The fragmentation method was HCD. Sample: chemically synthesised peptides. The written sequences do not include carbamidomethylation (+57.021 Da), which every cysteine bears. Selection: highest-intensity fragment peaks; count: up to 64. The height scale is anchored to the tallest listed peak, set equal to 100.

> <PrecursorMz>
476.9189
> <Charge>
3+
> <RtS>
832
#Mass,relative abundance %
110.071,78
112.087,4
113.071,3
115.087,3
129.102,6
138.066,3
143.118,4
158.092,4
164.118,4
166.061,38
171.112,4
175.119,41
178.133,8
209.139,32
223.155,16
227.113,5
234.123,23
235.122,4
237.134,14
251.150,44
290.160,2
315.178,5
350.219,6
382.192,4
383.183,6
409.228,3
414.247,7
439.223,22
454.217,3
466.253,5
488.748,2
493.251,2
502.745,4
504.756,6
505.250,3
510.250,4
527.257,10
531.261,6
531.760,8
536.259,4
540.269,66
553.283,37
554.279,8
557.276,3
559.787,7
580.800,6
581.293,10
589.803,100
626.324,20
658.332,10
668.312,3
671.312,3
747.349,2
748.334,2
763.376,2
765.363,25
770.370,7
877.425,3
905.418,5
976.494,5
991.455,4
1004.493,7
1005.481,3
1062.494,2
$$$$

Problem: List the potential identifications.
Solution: IHVASRPDSGPHR
Match probability: 0.99

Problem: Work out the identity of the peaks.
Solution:
y_1	175.119
y_3	409.228
y_4	466.253
y_5	553.283
y_6	668.312
y_7	765.363
y_7^2	383.183
y_9^2	504.756
y_10^2	540.269
y_11^2	589.803
y_12^2	658.332
y_12^3	439.223
b_2	251.150
b_3	350.219
y_1-NH3	158.092
y_5-NH3	536.259
y_7-H2O	747.349
y_7-NH3	748.334
y_10-H2O^2	531.261
y_10-NH3^2	531.760
y_11-H2O^2	580.800
y_11-NH3^2	581.293
a_2	223.155
internal VA-CO	143.118
internal VA	171.112
internal HV-CO	209.139
internal HV	237.134
internal ASR	315.178
internal VASR	414.247
imm H	110.071
imm R-NH3	112.087